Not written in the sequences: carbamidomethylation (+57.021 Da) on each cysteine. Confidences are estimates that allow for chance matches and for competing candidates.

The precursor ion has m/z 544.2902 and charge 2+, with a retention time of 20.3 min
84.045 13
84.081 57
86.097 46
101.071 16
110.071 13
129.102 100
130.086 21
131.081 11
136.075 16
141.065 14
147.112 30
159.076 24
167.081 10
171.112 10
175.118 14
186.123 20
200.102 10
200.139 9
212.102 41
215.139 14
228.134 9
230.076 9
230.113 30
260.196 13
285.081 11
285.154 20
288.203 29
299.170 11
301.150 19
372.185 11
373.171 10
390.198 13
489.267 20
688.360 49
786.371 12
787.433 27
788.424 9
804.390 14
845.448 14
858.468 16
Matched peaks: 147.112 y1 +K, 390.198 y3 +QD, 489.267 y4 +V, 688.360 y6 +AQ, 787.433 y7 +V, 858.468 y8 +A, 159.076 b2 +AS, 230.113 b3 +A, 301.150 b4 +A, 129.102 y1-H2O, 130.086 y1-NH3, 372.185 y3-H2O, 373.171 y3-NH3, 141.065 b2-H2O, 212.102 b3-H2O, 131.081 a2, 171.112 internal-AV, 200.102 internal-AQ, 200.139 internal-QV-CO, 228.134 internal-QV, 299.170 internal-VAQ, 84.045 imm. Q-NH3, 84.081 imm. K-NH3, 101.071 imm. Q
Peptide matches:
* ASAAVAQVQDK (99%)
PTMs: none
Error: -1.0 ppm
Cleavages seen: 7 of 10
Precursor neutral mass: 1086.566 Da
Order taken from the database: A1-S2, A6-Q7, Q9-D10

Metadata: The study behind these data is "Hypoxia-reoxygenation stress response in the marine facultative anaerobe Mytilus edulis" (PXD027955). This one is from Mytilus edulis. Conditions of this sample: material: digestive gland mitochondria; extract: phosphoprotein enrichment; treatment: hypoxia-reoxygenation (10 min anoxia, 15 min reoxygenation). Enzyme used for proteolysis: trypsin. Which instrument? Q Exactive.